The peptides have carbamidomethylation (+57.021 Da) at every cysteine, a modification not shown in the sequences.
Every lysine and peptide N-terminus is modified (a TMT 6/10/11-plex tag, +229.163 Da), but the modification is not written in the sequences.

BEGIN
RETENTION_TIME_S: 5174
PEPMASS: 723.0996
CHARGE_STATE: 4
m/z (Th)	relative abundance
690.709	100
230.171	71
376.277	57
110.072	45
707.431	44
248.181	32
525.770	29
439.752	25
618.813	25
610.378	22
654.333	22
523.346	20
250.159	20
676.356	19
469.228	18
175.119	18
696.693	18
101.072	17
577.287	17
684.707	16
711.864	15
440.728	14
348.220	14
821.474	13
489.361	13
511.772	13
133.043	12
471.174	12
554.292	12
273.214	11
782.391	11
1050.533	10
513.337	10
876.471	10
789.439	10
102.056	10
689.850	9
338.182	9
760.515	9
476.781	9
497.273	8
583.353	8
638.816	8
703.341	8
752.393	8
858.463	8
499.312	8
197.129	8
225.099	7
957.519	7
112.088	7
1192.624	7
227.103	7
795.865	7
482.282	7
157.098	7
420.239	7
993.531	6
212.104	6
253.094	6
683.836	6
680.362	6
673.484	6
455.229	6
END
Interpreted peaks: 376.277 (y1), 523.346 (y2), 610.378 (y3), 707.431 (y4), 821.474 (y5), 469.228 (b5++), 1050.533 (b6), 525.770 (b6++), 638.816 (b8++), 703.341 (b9++), 1192.624 (y8-NH3), 583.353 (b3-H3PO4), 420.239 (b5-H3PO4++), 476.781 (b6-H3PO4++), 711.864 (b10-H3PO4++), 471.174 (int(PEED)), 101.072 (imm(Q)), 102.056 (imm(E)), 112.088 (imm(R-NH3)), 133.043 (imm(C(cam))), 230.171 (whole tag)
Leading candidate: RQS(+79.97)QQLPEEDCM(+15.99)QLNPSFK
Assignment confidence: 99%
Alternative assignments: -
Elemental formula: C113[13C]8H196N31[15N]2O42PS2
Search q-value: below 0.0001
Observed mass: 2888.369 Da
Order taken from the database: R1-Q5, P7-E8, D10-L14

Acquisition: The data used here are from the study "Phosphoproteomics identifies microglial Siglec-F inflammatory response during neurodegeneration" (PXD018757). Origin (species): Mus musculus. Conditions of this sample: method: TMT labelled, phosphopeptide enrichment, LC-MS/MS. The enzyme used for digestion was trypsin. The fragments were produced by HCD.